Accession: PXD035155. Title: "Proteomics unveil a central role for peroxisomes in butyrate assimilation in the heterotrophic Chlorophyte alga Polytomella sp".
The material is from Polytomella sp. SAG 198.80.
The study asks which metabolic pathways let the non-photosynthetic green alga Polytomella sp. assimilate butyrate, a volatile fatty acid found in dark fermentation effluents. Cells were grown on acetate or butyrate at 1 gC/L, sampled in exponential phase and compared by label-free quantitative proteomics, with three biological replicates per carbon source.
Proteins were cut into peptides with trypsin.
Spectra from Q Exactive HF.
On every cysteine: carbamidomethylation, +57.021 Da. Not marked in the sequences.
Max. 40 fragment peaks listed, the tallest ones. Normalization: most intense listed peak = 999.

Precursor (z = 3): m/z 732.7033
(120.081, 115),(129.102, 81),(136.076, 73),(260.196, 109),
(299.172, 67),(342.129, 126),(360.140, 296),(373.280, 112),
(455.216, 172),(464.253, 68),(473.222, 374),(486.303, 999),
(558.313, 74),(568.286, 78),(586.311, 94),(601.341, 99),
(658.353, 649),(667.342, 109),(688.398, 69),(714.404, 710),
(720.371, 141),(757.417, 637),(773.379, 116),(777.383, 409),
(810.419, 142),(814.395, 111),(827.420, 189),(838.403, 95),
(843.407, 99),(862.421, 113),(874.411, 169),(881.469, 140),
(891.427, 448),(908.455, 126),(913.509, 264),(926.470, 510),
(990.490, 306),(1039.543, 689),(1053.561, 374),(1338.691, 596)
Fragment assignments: {"y(6)": 720.371, "y(7) +G": 777.383, "y(8) +N": 891.427, "y(9) +V": 990.490, "y(1)-H2O": 129.102, "y(8)-CH4SO": 827.420, "y(8)-NH3": 874.411, "y(11)-NH3++": 586.311, "b(9)-H2O": 843.407, "F immonium": 120.081}
Proposed peptide: AVANETGAFFVVVNGPEIM[+15.9949]SK, about even
Precursor neutral mass: 2195.088 Da